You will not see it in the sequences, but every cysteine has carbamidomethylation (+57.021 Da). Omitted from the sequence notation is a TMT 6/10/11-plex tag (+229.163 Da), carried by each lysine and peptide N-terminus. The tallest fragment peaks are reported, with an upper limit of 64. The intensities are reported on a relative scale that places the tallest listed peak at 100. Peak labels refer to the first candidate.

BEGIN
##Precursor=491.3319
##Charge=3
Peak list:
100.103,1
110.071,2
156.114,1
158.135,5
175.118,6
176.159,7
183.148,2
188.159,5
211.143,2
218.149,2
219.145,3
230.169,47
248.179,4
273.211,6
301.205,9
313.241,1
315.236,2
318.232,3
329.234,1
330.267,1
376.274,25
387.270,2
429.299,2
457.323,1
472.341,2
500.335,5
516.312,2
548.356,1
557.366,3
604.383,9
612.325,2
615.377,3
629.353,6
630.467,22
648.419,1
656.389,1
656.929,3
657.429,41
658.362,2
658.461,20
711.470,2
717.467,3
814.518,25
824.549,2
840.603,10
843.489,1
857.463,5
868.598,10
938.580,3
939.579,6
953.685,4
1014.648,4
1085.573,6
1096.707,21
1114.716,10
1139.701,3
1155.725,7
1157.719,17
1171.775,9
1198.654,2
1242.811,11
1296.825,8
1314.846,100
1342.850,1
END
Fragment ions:
* 230.169 = intact tag
* 273.211 = a1
* 301.205 = b1
* 376.274 = y1
* 604.383 = y3
* 630.467 = a2
* 658.461 = b2
* 717.467 = y4
* 814.518 = y5
* 840.603 = a4
* 868.598 = b4
* 1096.707 = b6
* 1171.775 = y6
Interpretation: AKPLLDK
Confidence: very strong
Lower-ranked matches: none close
Molecular formula: C60[13C]12H125N12[15N]3O16
Calculated mass: 1470.9742 Da
Matched intensity: 41%
Backbone bonds with an ion: 5 of 6
From protein: VWFA domain-containing protein (NEMVEDRAFT_v1g207953, A7S7E3)
Organism: Nematostella vectensis

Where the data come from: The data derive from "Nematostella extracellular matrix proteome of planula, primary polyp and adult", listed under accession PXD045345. Source organism: Nematostella vectensis. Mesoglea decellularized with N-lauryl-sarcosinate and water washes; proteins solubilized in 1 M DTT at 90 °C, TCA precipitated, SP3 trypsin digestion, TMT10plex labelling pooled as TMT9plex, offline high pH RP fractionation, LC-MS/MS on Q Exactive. Conditions of this sample: material: decellularized mesoglea (extracellular matrix). The sample was digested using trypsin. The mass spectrometer used for acquisition was Q Exactive.